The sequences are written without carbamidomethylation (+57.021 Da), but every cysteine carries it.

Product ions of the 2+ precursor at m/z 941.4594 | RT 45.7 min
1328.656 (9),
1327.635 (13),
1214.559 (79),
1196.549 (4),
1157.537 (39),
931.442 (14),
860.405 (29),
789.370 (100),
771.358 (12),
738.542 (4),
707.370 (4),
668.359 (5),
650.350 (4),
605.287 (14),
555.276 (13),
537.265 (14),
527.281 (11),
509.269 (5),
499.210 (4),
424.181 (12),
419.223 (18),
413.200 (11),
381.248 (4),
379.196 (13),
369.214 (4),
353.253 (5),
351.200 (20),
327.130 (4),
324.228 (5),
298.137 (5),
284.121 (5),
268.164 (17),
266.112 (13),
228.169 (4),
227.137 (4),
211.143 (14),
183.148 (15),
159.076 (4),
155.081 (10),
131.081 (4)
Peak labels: y5 at 419.223 | y7 +GE at 605.287 | y9 +PS at 789.370 | y10 +A at 860.405 | y11 +A at 931.442 | y13 +PE at 1157.537 | y14 +G at 1214.559 | y15 +L at 1327.635 | b2 +SA at 159.076 | b6 at 555.276 | b7 +L at 668.359 | y9-H2O at 771.358 | y14-H2O at 1196.549 | b4-H2O at 327.130 | b5-H2O at 424.181 | b6-H2O at 537.265 | b7-H2O at 650.350 | b8-H2O at 707.370 | a2 at 131.081 | a6 at 527.281 | internal GP at 155.081 | internal PL-CO at 183.148 | internal PL at 211.143 | internal EGP-H2O at 266.112 | internal GPL at 268.164 | internal EGP at 284.121 | internal PEA at 298.137 | internal PLL at 324.228 | internal GPLL at 381.248 | internal PSGEGA at 499.210
Candidate sequences: {"SAEGPLLGPEAAPSGEGAGSK": "fairly high, 90%"}
PTMs: none
Error: -3.9 ppm
Explained intensity: 86%
Bonds covered: 9 of 20
Protein's organism: Homo sapiens
Precursor neutral mass: 1880.904 Da

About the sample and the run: The specimen is from Homo sapiens. The study searches for proteins that interact with the NADPH oxidase NOX4, which sits in the endoplasmic reticulum. HEK293 cells with and without stable NOX4 overexpression were SILAC-labelled, NOX4 was immunoprecipitated, and heavy and light precipitates were combined. Five experiments were run with forward and reverse label swaps, each gel lane cut into 8 slices. Experimental condition: strain: HEK293; material: NOX4 co-immunoprecipitate from cell lysate; treatment: bait: anti-NOX4 antibody; mixed: NOX4 overexpressing versus control HEK293 cells; fraction: gel slice 04. Fragmentation mode: HCD.